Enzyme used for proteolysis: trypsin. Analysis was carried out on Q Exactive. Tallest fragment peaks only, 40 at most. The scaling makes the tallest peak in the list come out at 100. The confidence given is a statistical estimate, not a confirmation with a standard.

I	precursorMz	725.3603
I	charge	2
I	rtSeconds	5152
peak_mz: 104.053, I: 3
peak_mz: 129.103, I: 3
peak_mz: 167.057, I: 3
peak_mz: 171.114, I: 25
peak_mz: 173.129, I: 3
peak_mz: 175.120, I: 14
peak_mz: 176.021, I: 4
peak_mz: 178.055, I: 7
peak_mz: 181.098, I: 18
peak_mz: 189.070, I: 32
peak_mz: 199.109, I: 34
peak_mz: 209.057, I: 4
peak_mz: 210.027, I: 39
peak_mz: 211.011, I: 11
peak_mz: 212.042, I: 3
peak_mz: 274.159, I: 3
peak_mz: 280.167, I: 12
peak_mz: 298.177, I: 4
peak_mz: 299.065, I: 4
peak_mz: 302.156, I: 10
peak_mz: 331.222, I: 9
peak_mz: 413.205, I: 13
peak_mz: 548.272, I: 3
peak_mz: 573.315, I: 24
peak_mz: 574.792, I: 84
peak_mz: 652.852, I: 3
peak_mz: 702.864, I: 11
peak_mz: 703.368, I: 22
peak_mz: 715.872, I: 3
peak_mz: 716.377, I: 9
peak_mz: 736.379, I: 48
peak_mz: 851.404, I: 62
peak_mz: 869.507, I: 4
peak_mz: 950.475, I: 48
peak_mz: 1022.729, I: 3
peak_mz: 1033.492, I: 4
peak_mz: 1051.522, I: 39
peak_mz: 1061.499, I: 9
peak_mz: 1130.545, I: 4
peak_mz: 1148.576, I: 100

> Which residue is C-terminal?
Residue: arginine (R).

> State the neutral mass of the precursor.
1448.706 Da, obtained as 2 × (m/z − 1.00728).

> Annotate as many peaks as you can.
175.120 = y1; 573.315 = y5; 736.379 = y6; 851.404 = y7; 950.475 = y8; 1051.522 = y9; 1148.576 = y10; 574.792 = y10^2+; 189.070 = b2; 302.156 = b3; 274.159 = a3; 171.114 = int. GI; 181.098 = int. PT-18; 199.109 = int. PT; 280.167 = int. PTV-18; 298.177 = int. PTV; 413.205 = int. PTVD; 104.053 = immonium M

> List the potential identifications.
MGIPTVDYGNNIR (99%)

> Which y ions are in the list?
y1, y5, y6, y7, y8, y9 and y10.

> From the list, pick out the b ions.
b2 and b3.

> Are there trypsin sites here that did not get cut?
No missed sites.